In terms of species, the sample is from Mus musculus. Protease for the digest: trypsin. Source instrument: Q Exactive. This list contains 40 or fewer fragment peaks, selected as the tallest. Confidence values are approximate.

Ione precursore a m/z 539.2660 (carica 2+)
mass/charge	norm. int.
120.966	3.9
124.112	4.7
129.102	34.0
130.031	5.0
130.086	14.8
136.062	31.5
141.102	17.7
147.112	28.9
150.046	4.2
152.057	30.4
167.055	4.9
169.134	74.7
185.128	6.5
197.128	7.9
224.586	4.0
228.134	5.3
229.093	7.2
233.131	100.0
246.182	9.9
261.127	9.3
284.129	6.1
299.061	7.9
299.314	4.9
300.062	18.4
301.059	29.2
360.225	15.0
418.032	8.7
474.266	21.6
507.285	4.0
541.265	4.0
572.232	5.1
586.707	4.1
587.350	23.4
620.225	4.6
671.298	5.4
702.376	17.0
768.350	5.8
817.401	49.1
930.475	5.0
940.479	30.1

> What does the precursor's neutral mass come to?
Take the m/z, subtract 1.00728, multiply what remains by 2, and you get 1076.517 Da.

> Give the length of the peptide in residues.
Length: 9 residues.

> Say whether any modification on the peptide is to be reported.
Yes - oxidation on M1.

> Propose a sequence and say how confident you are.
M[+15.9949]LDDLNNVK 99%

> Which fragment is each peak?
129.102 y1-H2O, 130.086 y1-NH3, 147.112 y1, 197.128 b2-CH4SO, 228.134 int. LN, 229.093 int. NN, 233.131 a2, 246.182 y2, 261.127 b2, 360.225 y3, 474.266 y4, 587.350 y5, 702.376 y6, 768.350 b7-CH4SO, 817.401 y7